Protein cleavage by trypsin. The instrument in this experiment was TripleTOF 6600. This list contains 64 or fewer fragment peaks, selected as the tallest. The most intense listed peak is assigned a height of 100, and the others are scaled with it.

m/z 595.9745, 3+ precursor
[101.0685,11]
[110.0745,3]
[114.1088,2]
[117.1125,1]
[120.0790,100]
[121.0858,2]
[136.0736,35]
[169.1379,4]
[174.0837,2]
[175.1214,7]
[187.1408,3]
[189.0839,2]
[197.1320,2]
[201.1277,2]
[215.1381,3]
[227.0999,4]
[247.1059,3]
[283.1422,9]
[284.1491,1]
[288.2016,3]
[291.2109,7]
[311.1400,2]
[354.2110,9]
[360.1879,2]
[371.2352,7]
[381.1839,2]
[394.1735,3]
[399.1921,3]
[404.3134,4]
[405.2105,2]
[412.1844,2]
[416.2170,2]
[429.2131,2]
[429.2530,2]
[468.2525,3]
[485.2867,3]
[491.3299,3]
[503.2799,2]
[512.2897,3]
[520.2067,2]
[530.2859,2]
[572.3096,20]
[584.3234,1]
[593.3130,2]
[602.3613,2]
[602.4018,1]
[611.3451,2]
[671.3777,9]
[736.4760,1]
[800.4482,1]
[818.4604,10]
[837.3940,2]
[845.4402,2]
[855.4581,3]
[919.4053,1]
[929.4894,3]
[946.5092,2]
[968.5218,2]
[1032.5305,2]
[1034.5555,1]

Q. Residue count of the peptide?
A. Peptide length = 15 residues.

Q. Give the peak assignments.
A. 101.07: imm(Q) | 120.08: imm(F) | 136.07: imm(Y) | 175.12: y1 | 187.14: internal TL-CO | 197.13: internal PV | 215.14: internal TL | 283.14: a2 | 284.15: a2+i | 311.14: b2 | 354.21: y3-NH3 | 371.24: y3 | 394.17: b3-H2O | 412.18: b3 | 468.25: y4-NH3 | 485.29: y4 | 530.29: y9²⁺ | 572.31: y5 | 671.38: y6 | 800.45: y7-H2O | 818.46: y7 | 929.49: y8-NH3 | 946.51: y8

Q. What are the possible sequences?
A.
* FYTLSDLQFVSNPVR (99%)

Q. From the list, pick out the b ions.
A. b2 and b3.